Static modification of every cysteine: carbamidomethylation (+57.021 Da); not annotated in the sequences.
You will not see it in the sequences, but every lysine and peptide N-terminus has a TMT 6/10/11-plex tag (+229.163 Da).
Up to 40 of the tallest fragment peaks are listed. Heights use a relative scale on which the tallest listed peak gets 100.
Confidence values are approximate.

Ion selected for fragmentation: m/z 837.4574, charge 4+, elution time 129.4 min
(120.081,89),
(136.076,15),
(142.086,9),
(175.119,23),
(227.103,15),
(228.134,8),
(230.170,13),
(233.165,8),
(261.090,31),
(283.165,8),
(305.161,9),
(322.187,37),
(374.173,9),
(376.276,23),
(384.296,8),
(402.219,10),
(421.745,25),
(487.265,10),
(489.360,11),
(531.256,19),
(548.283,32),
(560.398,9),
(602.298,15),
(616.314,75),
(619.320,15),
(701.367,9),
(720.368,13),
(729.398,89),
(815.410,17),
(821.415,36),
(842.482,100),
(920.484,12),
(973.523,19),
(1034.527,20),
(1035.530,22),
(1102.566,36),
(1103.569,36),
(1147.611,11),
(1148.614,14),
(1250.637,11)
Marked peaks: 376.276 y1 | 489.360 y2 | 560.398 y3 | 602.298 b3 | 701.367 b4 | 815.410 b5 | 120.081 imm F | 136.076 imm Y | 230.170 whole tag
Interpretation: DQEVNFQEYVTFLGALALIYNEALK
ID confidence: fairly high
PTMs: only the fixed ones
Molecular formula: C150[13C]8H242N32[15N]2O45
Theoretical neutral mass: 3345.7902 Da
Bonds covered: 6 of 24
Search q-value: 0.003
Protein: Protein S100-A6 (S100A6, P06703)
Protein's organism: Homo sapiens
Precursor neutral mass: 3345.800 Da
Residues whose order the peaks leave open: D1-E3, F6-E22
Another precursor seems to contribute: GDVDILMEFLLNVTTAPEFR/3 at m/z 837.11, with 175.119 y1 | 322.187 y2 | 402.219 b2 | 548.283 y4 | 616.314 b4 | 619.320 y5 | 720.368 y6 | 729.398 b5 | 821.415 y7 | 842.482 b6 | 920.484 y8 | 973.523 b7 | 1034.527 y9 | 1102.566 b8 | 1147.611 y10

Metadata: The sample derives from Homo sapiens. Peptides were generated by digestion with trypsin. The peptide ions were fragmented by HCD; the mass spectrometer was Q Exactive HF.